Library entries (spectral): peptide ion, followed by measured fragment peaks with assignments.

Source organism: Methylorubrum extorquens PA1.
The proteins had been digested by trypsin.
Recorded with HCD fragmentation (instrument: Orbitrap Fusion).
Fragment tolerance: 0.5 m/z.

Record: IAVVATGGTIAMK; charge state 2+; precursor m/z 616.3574
<peaks>
1) 120.3 | 10%
2) 129.2 | 22%
3) 131.3 | 8%
4) 147.2 | 10% y_1
5) 157.1 | 73% a_2
6) 158.1 | 6%
7) 171.2 | 42%
8) 176.3 | 9%
9) 185.1 | 87% b_2
10) 186.2 | 13%
11) 197.2 | 6%
12) 199.2 | 23%
13) 212.3 | 9%
14) 213.3 | 10%
15) 215.1 | 22%
16) 226.1 | 12%
17) 239.1 | 32%
18) 257.2 | 8%
19) 270.2 | 24%
20) 271.0 | 9%
21) 272.0 | 6%
22) 277.2 | 6%
23) 278.1 | 14% y_2
24) 279.1 | 7%
25) 284.2 | 83% b_3
26) 285.3 | 15%
27) 300.3 | 11%
28) 306.1 | 7%
29) 307.8 | 8%
30) 314.2 | 6%
31) 325.2 | 7%
32) 341.1 | 20%
33) 342.2 | 9%
34) 343.3 | 8%
35) 349.2 | 12% y_3
36) 355.1 | 25%
37) 370.0 | 6%
38) 371.4 | 15%
39) 375.0 | 7%
40) 383.3 | 8% b_4
41) 400.3 | 15%
42) 414.5 | 8%
43) 422.3 | 15%
44) 425.6 | 7%
45) 431.3 | 7%
46) 438.0 | 8%
47) 442.4 | 8%
48) 443.2 | 8%
49) 454.2 | 8% b_5
50) 456.8 | 7%
51) 462.4 | 10% y_4
52) 465.5 | 7%
53) 483.4 | 7%
54) 485.2 | 6%
55) 494.4 | 7%
56) 499.1 | 10%
57) 520.5 | 14%
58) 522.8 | 21%
59) 537.3 | 9% b_6-H2O
60) 546.5 | 10%
61) 547.3 | 12%
62) 554.2 | 7%
63) 565.3 | 9%
64) 571.7 | 7%
65) 573.4 | 25%
66) 577.2 | 11%
67) 581.2 | 7%
68) 582.3 | 7%
69) 586.4 | 7%
70) 599.1 | 13%
71) 614.3 | 10%
72) 620.5 | 18%
73) 650.6 | 7%
74) 660.7 | 7%
75) 677.4 | 43% y_7
76) 678.5 | 10% y_7+i
77) 685.3 | 10%
78) 714.4 | 11%
79) 718.4 | 19%
80) 723.3 | 7%
81) 739.6 | 13%
82) 742.9 | 7%
83) 755.4 | 6%
84) 776.5 | 8%
85) 777.8 | 6%
86) 778.5 | 73% y_8
87) 779.5 | 16% y_8+i
88) 783.2 | 7%
89) 814.4 | 7%
90) 826.6 | 7%
91) 831.5 | 15%
92) 832.2 | 12%
93) 849.5 | 100% y_9
94) 850.4 | 26% y_9+i
95) 903.6 | 10%
96) 930.5 | 9% y_10-H2O
97) 948.6 | 85% y_10
98) 949.6 | 16% y_10+i
99) 1017.7 | 6%
100) 1047.8 | 10%
</peaks>
Estimated probability: 99%

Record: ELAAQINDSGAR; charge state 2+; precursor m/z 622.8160
<peaks>
1) 120.2 | 4%
2) 129.1 | 24%
3) 130.2 | 5%
4) 143.2 | 11%
5) 157.1 | 6% y_1-H2O
6) 166.0 | 10%
7) 175.1 | 23% y_1
8) 183.0 | 10%
9) 197.1 | 12%
10) 200.1 | 29%
11) 201.1 | 6%
12) 215.1 | 48% a_2
13) 221.2 | 4%
14) 225.1 | 10% b_2-H2O
15) 228.3 | 8%
16) 243.1 | 41% b_2
17) 244.0 | 4%
18) 249.1 | 5%
19) 261.1 | 7%
20) 268.2 | 18%
21) 270.9 | 12%
22) 296.1 | 40% b_3-H2O
23) 303.1 | 6% y_3
24) 304.2 | 5%
25) 314.2 | 21% b_3
26) 339.1 | 15%
27) 341.2 | 4%
28) 367.0 | 26%
29) 370.8 | 7%
30) 375.3 | 4%
31) 384.1 | 7%
32) 385.2 | 4%
33) 390.1 | 29%
34) 397.5 | 6%
35) 409.0 | 4%
36) 421.6 | 19%
37) 423.0 | 5%
38) 427.5 | 4%
39) 432.4 | 10%
40) 440.7 | 6%
41) 448.5 | 9%
42) 449.2 | 4%
43) 456.2 | 5%
44) 479.8 | 4%
45) 482.3 | 5%
46) 486.6 | 4%
47) 488.3 | 7% y_5-NH3
48) 494.1 | 6%
49) 495.4 | 9% b_5-H2O
50) 502.3 | 5%
51) 505.2 | 13% y_5
52) 512.1 | 7%
53) 513.1 | 4%
54) 521.4 | 6%
55) 556.2 | 5%
56) 558.5 | 4%
57) 563.8 | 6%
58) 579.9 | 5%
59) 595.5 | 5%
60) 596.6 | 4%
61) 601.5 | 4%
62) 602.2 | 6%
63) 612.0 | 8%
64) 614.1 | 12% p-H2O^2
65) 615.1 | 13%
66) 619.3 | 100% y_6
67) 620.4 | 12% y_6+i
68) 641.4 | 4%
69) 649.5 | 14%
70) 682.9 | 5%
71) 687.3 | 5%
72) 705.1 | 4%
73) 715.4 | 6% y_7-NH3
74) 732.5 | 53% y_7
75) 733.5 | 13% y_7+i
76) 740.5 | 6% b_7
77) 743.1 | 7%
78) 769.4 | 23%
79) 770.2 | 6%
80) 771.7 | 5%
81) 778.4 | 14%
82) 804.5 | 6%
83) 808.7 | 4%
84) 825.3 | 5%
85) 834.8 | 12%
86) 842.6 | 8%
87) 843.6 | 10%
88) 860.5 | 32% y_8
89) 861.3 | 10% y_8+i
90) 893.6 | 4%
91) 896.8 | 4%
92) 914.4 | 9% y_9-NH3 or a_9
93) 931.5 | 38% y_9
94) 932.7 | 13%
95) 950.5 | 4%
96) 1002.5 | 25% y_10
97) 1003.6 | 13% y_10+i
98) 1089.7 | 5%
99) 1095.6 | 5%
100) 1196.6 | 4%
</peaks>
Estimated probability: 99%

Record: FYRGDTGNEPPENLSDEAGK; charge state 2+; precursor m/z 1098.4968
<peaks>
1) 129.2 | 22% y_1-H2O
2) 162.9 | 10%
3) 186.3 | 10%
4) 207.3 | 9%
5) 229.2 | 8%
6) 275.1 | 30% y_3
7) 289.1 | 9%
8) 311.4 | 9% b_2
9) 331.8 | 8%
10) 351.4 | 11%
11) 369.1 | 10%
12) 388.2 | 9%
13) 401.2 | 9%
14) 404.0 | 37% y_4
15) 405.3 | 11%
16) 415.9 | 19%
17) 445.2 | 11%
18) 468.4 | 15%
19) 472.5 | 10%
20) 480.2 | 9%
21) 487.5 | 9%
22) 497.4 | 15%
23) 502.9 | 15%
24) 519.1 | 8% y_5
25) 533.6 | 14%
26) 545.2 | 8%
27) 550.4 | 11%
28) 551.3 | 9%
29) 566.3 | 9%
30) 569.1 | 19%
31) 577.7 | 11%
32) 589.2 | 14%
33) 592.5 | 9%
34) 599.0 | 8%
35) 600.5 | 9%
36) 606.4 | 12% y_6
37) 607.5 | 14%
38) 617.9 | 11%
39) 630.0 | 12%
40) 635.3 | 7%
41) 639.5 | 17% b_5
42) 662.4 | 10%
43) 668.9 | 17%
44) 674.3 | 8%
45) 685.3 | 29%
46) 686.3 | 18%
47) 701.5 | 13% y_7-H2O
48) 719.3 | 17% y_7
49) 722.4 | 9% b_6-H2O
50) 731.4 | 12%
51) 752.3 | 9%
52) 786.9 | 10%
53) 794.4 | 28%
54) 805.0 | 12%
55) 826.2 | 23%
56) 841.4 | 18%
57) 843.5 | 15%
58) 862.5 | 10%
59) 884.5 | 15%
60) 903.5 | 41%
61) 911.6 | 30% b_8
62) 912.6 | 21% b_8+i
63) 936.0 | 9%
64) 944.3 | 20%
65) 953.0 | 31%
66) 963.5 | 21%
67) 975.5 | 14%
68) 980.9 | 14%
69) 988.4 | 8%
70) 989.8 | 9%
71) 1000.1 | 12%
72) 1013.6 | 13%
73) 1040.4 | 100% b_9
74) 1041.5 | 51% b_9+i
75) 1042.4 | 10%
76) 1061.5 | 18%
77) 1082.4 | 17%
78) 1090.4 | 73% p-NH3^2
79) 1100.8 | 40%
80) 1111.5 | 9%
81) 1137.7 | 21% b_10
82) 1140.3 | 9%
83) 1156.7 | 57% y_11
84) 1157.6 | 40% y_11+i
85) 1158.8 | 10%
86) 1195.8 | 11%
87) 1198.6 | 11%
88) 1199.6 | 10%
89) 1227.6 | 10%
90) 1277.8 | 12%
91) 1285.7 | 43% y_12
92) 1286.9 | 10%
93) 1365.9 | 11%
94) 1401.7 | 10%
95) 1426.8 | 21%
96) 1557.8 | 10% y_15
97) 1592.9 | 16%
98) 1792.7 | 9% b_16
99) 1793.9 | 25%
100) 1795.1 | 13%
</peaks>
Estimated probability: 99%

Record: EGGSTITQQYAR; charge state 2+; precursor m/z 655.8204
<peaks>
1) 129.2 | 14%
2) 141.1 | 12%
3) 147.1 | 10%
4) 169.1 | 11% b_2-H2O
5) 173.2 | 23%
6) 183.3 | 10%
7) 187.1 | 20% b_2
8) 197.1 | 11%
9) 200.2 | 10%
10) 201.1 | 21%
11) 228.2 | 13% y_2-H2O
12) 230.0 | 15%
13) 242.2 | 49%
14) 244.1 | 12% b_3
15) 246.1 | 28% y_2
16) 250.0 | 10%
17) 284.2 | 10%
18) 285.1 | 15%
19) 296.2 | 9%
20) 298.0 | 13%
21) 305.0 | 9%
22) 313.1 | 34% b_4-H2O
23) 327.1 | 14%
24) 333.1 | 27%
25) 341.1 | 23%
26) 353.2 | 18%
27) 361.7 | 9%
28) 362.9 | 10%
29) 367.1 | 10%
30) 372.2 | 18%
31) 378.0 | 25%
32) 382.9 | 17%
33) 396.1 | 32%
34) 401.3 | 11%
35) 409.1 | 27% y_3
36) 409.9 | 11%
37) 411.2 | 17%
38) 414.2 | 14% b_5-H2O
39) 423.9 | 20%
40) 429.1 | 17%
41) 434.1 | 9%
42) 444.8 | 10%
43) 453.4 | 9%
44) 454.2 | 14%
45) 463.2 | 9%
46) 467.6 | 24%
47) 469.0 | 11%
48) 481.2 | 13%
49) 482.2 | 11%
50) 486.3 | 18%
51) 494.8 | 9%
52) 498.3 | 10%
53) 499.3 | 11%
54) 509.2 | 16%
55) 511.3 | 21%
56) 512.4 | 12%
57) 517.2 | 21%
58) 525.5 | 14%
59) 527.3 | 9% b_6-H2O
60) 535.8 | 29%
61) 537.3 | 36% y_4
62) 538.1 | 13%
63) 540.2 | 10%
64) 543.3 | 15%
65) 548.4 | 14%
66) 570.6 | 11%
67) 582.1 | 19%
68) 592.3 | 12%
69) 612.8 | 14%
70) 620.8 | 21%
71) 624.2 | 10%
72) 624.8 | 11%
73) 625.6 | 11%
74) 629.5 | 18%
75) 634.7 | 24%
76) 638.2 | 16%
77) 646.9 | 16% p-H2O^2
78) 665.4 | 31% y_5
79) 666.4 | 12% y_5+i
80) 677.5 | 22%
81) 707.5 | 25%
82) 708.6 | 17%
83) 744.5 | 18%
84) 758.1 | 10%
85) 766.4 | 100% y_6
86) 767.4 | 44% y_6+i
87) 776.2 | 12%
88) 778.6 | 14%
89) 783.5 | 10%
90) 833.5 | 42%
91) 854.4 | 17%
92) 879.5 | 35% y_7
93) 880.6 | 17% y_7+i
94) 900.5 | 55%
95) 934.5 | 16%
96) 971.6 | 43%
97) 980.6 | 16% y_8
98) 981.6 | 9% y_8+i
99) 1068.6 | 10%
100) 1070.7 | 12%
</peaks>
Estimated probability: 99%